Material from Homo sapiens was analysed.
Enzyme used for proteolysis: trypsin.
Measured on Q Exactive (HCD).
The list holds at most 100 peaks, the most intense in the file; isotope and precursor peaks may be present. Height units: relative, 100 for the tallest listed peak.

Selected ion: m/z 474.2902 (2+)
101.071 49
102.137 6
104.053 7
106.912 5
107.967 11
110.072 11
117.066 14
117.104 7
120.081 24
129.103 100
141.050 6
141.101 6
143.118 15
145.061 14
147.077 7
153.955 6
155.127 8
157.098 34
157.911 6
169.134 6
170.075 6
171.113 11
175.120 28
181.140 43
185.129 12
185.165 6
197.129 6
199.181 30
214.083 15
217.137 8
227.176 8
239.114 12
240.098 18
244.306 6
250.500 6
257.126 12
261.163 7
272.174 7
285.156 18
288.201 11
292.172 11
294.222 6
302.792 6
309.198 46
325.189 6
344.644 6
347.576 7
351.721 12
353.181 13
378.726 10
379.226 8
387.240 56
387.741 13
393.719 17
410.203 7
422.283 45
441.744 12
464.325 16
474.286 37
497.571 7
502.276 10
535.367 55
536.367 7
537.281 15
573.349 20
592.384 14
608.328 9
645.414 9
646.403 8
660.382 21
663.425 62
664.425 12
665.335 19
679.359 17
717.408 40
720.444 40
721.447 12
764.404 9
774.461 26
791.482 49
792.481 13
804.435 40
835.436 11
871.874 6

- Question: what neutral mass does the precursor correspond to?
  946.566 Da; that is (m/z − 1.00728) times 2.

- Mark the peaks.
  a2 129.103, y5 663.425, y4 535.367, imm Q 101.071, y6 791.482, y2 309.198, y3 422.283, y1 181.140, b2 157.098, y6-NH3 774.461, b3 285.156, y6 isotope 792.481, y5 isotope 664.425, y2-NH3 292.172, y5-NH3 646.403, y4 isotope 536.367

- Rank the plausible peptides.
  GVQQLIQR[+6.0201] - 99%

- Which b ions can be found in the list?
  b2 and b3.

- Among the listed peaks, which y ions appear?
  y1, y2, y3, y4, y5 and y6.